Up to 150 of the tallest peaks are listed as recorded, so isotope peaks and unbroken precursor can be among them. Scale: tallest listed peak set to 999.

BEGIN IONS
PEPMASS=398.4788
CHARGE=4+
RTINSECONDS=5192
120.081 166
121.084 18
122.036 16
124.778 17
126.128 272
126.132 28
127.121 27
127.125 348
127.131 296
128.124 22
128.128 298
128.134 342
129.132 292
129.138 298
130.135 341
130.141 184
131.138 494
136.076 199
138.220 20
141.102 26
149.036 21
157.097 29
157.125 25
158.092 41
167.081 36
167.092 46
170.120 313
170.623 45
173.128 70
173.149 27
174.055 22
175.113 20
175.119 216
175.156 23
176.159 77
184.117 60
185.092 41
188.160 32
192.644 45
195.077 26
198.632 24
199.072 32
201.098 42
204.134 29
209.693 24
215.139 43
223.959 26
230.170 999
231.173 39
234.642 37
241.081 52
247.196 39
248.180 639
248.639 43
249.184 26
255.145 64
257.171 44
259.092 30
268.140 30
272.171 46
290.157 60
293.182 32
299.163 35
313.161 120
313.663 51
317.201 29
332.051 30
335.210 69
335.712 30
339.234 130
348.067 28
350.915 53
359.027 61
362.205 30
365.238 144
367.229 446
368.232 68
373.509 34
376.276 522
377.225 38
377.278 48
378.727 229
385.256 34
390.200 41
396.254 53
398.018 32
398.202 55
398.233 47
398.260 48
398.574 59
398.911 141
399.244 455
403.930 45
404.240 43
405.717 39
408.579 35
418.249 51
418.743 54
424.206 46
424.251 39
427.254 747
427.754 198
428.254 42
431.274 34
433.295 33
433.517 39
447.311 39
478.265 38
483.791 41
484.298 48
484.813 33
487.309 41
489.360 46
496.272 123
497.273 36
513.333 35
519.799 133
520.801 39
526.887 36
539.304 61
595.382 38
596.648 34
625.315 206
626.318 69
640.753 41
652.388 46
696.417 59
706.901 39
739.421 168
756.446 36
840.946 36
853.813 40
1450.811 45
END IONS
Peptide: (+229.16)-HEELPSLQRPR (prob. 99%)
Mods: a TMT 6/10/11-plex tag on the N-terminus
Formula: C66[13C]4H116N21[15N]O20
Calculated mass: 1589.8841 Da
Precursor mass error: +1.3 ppm
Matched intensity: 58%
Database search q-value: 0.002
Source protein: Ras GTPase-activating-like protein IQGAP2 (IQGAP2, Q13576)
Species: Homo sapiens
Neutral mass: 1589.886 Da
Cleavage: one end was not made by the enzyme
Fragment matches: 126.128: tag reporter; 126.132: tag reporter; 127.121: tag reporter; 127.125: tag reporter; 127.131: tag reporter; 128.124: tag reporter; 128.128: tag reporter; 128.134: tag reporter; 129.132: tag reporter; 129.138: tag reporter; 130.135: tag reporter; 130.141: tag reporter; 131.138: tag reporter; 158.092: y1-NH3; 175.119: y1; 184.117: b1^2; 230.170: whole tag; 231.173: whole tag iso1; 248.639: b2^2; 255.145: y2-NH3; 272.171: y2; 313.161: b3^2; 313.663: b3^2 iso1; 335.210: y5^2; 335.712: y5^2 iso1; 339.234: a1; 367.229: b1; 368.232: b1 iso1; 378.727: y6^2; 418.249: y7-H2O^2; 418.743: y7-NH3^2; 427.254: y7^2; 427.754: y7^2 iso1; 428.254: y7^2 iso2; 478.265: b2-H2O; 483.791: y8^2; 496.272: b2; 497.273: b2 iso1; 539.304: y4-NH3; 625.315: b3; 626.318: b3 iso1; 652.388: y5-NH3; 739.421: y6-NH3; 756.446: y6

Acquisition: The sample was taken from Homo sapiens. Sample conditions: material: lung tissue; clinical group: never-smoker lung adenocarcinoma without EGFR or ALK alteration; extract: tryptic peptides, high-pH reversed-phase fraction, global proteome; fraction: 3. Protease for the digest: trypsin. Spectra were recorded on Q Exactive using HCD fragmentation.